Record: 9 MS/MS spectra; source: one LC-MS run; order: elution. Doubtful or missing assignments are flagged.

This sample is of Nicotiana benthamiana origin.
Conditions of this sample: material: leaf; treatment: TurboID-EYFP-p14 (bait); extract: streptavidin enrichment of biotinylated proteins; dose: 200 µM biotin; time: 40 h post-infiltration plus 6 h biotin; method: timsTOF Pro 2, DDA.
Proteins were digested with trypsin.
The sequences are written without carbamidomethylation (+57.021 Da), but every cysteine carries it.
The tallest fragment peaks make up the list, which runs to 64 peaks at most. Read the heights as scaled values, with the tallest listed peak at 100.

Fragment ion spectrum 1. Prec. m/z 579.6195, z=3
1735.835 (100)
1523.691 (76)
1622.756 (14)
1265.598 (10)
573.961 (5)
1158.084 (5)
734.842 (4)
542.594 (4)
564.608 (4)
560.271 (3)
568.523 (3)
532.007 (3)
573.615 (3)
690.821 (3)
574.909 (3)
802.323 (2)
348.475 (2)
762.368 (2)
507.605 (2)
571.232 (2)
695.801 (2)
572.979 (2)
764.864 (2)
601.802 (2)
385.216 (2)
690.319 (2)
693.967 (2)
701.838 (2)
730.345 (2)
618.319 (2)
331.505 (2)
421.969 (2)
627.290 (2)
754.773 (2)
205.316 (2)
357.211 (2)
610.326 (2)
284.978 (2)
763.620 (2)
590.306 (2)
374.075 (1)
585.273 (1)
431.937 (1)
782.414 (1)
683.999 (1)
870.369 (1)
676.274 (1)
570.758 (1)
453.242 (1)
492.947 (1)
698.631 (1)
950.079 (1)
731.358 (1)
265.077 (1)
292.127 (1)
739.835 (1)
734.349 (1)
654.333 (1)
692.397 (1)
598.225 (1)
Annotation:
mz,ion
654.333,y5
1265.598,y10
690.319,y11^2 +N
1523.691,y13 +GS
1622.756,y14 +V
357.211,b4
453.242,b5-18
573.615,precursor-17^3
1735.835,precursor
385.216,internal QQK
690.821,y11^2 M+1
Best candidate: IVGSNPEEQQKM(+15.99)FGR as its M+1 isotope
Chance of being right: 0.30
Next best: another sequence or form (prob. 0.70)
Measured neutral mass: 1735.837 Da (M+1 peak)

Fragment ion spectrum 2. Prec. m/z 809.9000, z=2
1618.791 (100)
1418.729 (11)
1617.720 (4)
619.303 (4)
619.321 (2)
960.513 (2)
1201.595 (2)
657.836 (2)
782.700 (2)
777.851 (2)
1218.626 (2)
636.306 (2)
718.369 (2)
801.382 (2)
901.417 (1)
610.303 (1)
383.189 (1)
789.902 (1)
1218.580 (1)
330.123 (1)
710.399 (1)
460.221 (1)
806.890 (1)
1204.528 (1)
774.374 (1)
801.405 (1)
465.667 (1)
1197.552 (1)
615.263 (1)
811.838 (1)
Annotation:
mz,ion
619.303,y5
718.369,y6 +V
960.513,y8 +NK
1218.580,y10 +EE
1418.729,y12 +SI
774.374,y13^2 +E
901.417,b8
657.836,y11-17^2
383.189,b4-18
801.382,precursor-17^2
1618.791,precursor
Best candidate: AESIEENKVVEESR
Chance of being right: 0.90
Intensity explained: 81%
Measured neutral mass: 1617.785 Da
Termini: one end was not made by the enzyme
Stretches of unproven order: S3-I4, N7-K8, V10-R14

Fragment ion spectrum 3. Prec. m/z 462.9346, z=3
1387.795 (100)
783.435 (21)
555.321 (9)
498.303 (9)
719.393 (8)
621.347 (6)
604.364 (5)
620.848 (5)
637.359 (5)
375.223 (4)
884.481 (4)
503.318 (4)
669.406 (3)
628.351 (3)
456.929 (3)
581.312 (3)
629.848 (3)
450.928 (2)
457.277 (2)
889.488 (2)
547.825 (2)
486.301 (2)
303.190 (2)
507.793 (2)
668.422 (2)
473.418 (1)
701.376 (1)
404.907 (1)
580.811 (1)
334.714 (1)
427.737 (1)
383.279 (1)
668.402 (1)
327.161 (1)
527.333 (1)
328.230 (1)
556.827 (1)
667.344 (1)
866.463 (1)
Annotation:
mz,ion
375.223,y3 +VEK
503.318,y4 +K
604.364,y5 +T
719.393,y6 +D
580.811,y10^2
637.359,y11^2 +I
383.279,b3 +LIR
498.303,b4 +N(+0.98)
555.321,b5 +G
668.402,b6 +L
783.435,b7 +D
884.481,b8 +T
620.848,b11^2 +KVE
701.376,y6-18
628.351,y11-18^2
527.333,a5
456.929,precursor-18^3
621.347,b11^2 M+1
Best candidate: LIRN(+0.98)GLDTKVEK
Chance of being right: 0.99
Intensity explained: 40%
Measured neutral mass: 1385.782 Da
Stretches of unproven order: V10-E11

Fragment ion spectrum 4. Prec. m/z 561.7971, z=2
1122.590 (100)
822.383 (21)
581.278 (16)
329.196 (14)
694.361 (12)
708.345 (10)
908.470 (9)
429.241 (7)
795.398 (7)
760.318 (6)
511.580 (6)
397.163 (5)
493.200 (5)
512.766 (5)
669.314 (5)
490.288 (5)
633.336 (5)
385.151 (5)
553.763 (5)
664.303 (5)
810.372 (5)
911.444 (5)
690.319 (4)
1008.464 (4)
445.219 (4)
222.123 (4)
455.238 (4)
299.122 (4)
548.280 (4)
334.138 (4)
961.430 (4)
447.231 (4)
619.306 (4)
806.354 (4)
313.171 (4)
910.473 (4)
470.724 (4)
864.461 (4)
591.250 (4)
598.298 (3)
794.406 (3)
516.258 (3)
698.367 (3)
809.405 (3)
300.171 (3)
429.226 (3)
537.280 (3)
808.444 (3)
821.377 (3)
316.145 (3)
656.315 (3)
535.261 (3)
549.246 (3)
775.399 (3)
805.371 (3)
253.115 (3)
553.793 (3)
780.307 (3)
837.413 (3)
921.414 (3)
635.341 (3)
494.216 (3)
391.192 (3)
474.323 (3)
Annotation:
mz,ion
329.196,y3 +PGR
581.278,y5 +HD
694.361,y6 +I
316.145,b3 +VSE
429.241,b4 +I
794.406,b7 +IHD
1122.590,precursor
Best candidate: VSEIIHDPGR
Chance of being right: 0.40
Next best: another sequence or form (prob. 0.60)
Measured neutral mass: 1121.580 Da

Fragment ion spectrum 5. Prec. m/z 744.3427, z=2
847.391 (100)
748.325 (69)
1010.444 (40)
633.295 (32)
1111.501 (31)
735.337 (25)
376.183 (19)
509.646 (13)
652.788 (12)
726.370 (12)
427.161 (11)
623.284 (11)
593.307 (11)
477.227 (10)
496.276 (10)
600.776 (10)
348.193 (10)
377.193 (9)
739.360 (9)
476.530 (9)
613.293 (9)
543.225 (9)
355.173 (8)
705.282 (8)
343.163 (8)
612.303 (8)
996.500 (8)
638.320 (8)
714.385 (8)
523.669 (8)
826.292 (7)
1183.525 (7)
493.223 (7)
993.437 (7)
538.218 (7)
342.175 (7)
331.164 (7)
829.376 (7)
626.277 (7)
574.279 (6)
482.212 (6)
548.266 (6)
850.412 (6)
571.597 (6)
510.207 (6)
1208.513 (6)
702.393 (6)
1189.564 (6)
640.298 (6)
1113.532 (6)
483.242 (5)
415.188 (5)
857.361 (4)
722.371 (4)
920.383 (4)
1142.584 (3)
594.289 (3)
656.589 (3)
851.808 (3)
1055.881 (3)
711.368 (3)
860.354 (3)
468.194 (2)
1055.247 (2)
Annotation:
mz,ion
633.295,y5
748.325,y6 +D
847.391,y7 +V
1010.444,y8 +Y
1111.501,y9 +T
376.183,b3 +FDI
477.227,b4 +T
640.298,b5 +Y
739.360,b6 +V
1183.525,b10
415.188,y3-17
829.376,y7-18
993.437,y8-17
348.193,a3
612.303,a5
711.368,a6
735.337,precursor-17^2
Best candidate: FDITYVDSNQER as its M+1 isotope
Chance of being right: 0.99
Intensity explained: 54%
Measured neutral mass: 1486.671 Da (M+1 peak)
Stretches of unproven order: F1-I3, S8-Q10, E11-R12

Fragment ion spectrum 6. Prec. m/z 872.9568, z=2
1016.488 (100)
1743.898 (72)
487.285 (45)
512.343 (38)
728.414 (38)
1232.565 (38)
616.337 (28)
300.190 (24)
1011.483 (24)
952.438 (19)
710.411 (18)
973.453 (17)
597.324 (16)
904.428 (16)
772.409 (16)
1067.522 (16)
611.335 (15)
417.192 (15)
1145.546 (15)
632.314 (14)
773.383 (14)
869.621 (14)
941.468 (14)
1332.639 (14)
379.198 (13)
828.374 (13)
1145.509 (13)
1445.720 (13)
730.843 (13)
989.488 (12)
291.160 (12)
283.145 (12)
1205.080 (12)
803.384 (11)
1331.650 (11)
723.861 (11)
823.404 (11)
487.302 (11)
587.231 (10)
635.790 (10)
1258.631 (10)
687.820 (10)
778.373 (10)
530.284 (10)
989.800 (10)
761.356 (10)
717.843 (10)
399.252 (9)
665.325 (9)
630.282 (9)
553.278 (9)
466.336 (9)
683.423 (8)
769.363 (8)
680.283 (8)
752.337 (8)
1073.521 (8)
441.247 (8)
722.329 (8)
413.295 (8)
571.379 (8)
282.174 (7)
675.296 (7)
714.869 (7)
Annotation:
mz,ion
487.285,y5
616.337,y6 +E
1016.488,y10
1145.546,y11 +E
1232.565,y12 +S
1331.650,y13 +V
772.409,y15^2 +VL
300.190,b3 +LSV
512.343,b5 +LV
728.414,b7 +SE
710.411,b7-18
1743.898,precursor
Best candidate: LSVLVSEPSTDEPVGSK as its M+1 isotope
Chance of being right: 0.99
Intensity explained: 43%
Measured neutral mass: 1743.899 Da (M+1 peak)
Stretches of unproven order: L1-S2, P8-D11, P13-K17

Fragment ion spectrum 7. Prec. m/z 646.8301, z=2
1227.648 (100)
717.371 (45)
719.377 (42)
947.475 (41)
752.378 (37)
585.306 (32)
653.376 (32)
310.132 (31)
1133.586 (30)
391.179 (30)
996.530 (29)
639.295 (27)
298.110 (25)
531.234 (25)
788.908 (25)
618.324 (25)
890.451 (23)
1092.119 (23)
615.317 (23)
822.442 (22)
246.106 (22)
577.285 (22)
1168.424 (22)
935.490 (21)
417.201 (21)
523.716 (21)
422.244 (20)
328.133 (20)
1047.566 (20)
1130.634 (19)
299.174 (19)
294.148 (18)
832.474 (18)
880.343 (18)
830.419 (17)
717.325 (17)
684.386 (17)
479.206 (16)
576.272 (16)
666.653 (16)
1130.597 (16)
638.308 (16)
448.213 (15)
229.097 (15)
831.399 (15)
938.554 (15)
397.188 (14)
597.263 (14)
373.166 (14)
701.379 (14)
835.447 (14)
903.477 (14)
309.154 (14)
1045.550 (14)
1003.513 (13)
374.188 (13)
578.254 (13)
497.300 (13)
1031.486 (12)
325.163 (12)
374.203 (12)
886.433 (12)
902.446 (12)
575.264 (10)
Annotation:
mz,ion
890.451,y7
947.475,y8 +G
1133.586,y10 +SV
246.106,b3 +SAS
531.234,b6 +VGE
717.325,b7 +W
830.419,b8 +L
Best candidate: SASVGEWLVESK as its M+1 isotope
Chance of being right: 0.80
Next best: another sequence or form (prob. 0.20)
Measured neutral mass: 1291.646 Da (M+1 peak)

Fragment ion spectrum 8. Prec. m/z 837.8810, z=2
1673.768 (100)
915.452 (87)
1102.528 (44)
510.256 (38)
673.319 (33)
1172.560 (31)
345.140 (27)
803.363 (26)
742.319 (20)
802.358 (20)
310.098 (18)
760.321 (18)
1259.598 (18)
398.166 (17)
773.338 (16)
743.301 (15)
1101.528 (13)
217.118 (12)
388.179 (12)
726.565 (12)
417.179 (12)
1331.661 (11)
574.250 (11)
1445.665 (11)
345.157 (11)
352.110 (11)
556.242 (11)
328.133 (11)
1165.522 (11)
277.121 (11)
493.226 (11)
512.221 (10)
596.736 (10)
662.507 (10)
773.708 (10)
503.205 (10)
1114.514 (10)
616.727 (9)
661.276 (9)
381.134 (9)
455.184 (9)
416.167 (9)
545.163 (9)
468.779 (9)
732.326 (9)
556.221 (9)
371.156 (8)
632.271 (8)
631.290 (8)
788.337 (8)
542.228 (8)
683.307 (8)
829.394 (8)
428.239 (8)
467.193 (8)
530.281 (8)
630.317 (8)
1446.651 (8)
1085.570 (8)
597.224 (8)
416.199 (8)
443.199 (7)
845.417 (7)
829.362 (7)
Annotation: no assignments
Best candidate: not identified
Measured neutral mass: 1673.747 Da

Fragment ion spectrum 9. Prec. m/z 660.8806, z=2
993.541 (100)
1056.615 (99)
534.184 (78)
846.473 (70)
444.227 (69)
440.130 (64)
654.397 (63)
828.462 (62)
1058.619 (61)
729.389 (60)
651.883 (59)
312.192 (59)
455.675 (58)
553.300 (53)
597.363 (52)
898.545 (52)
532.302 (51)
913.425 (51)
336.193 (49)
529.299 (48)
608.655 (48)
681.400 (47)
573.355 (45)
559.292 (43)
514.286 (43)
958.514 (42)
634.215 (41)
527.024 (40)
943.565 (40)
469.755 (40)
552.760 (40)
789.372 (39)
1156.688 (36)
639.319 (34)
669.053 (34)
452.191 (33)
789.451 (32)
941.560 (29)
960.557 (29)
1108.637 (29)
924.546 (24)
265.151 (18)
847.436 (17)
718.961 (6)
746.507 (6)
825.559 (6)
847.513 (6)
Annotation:
mz,ion
336.193,y3 +AVF
846.473,y8
993.541,y9 +F
789.451,b7
1056.615,b10 +PVA
828.462,y8-18
651.883,precursor-18^2
Best candidate: TLLFGEKPVAVF
Chance of being right: 0.80
Next best: another sequence or form (prob. 0.20)
Measured neutral mass: 1319.747 Da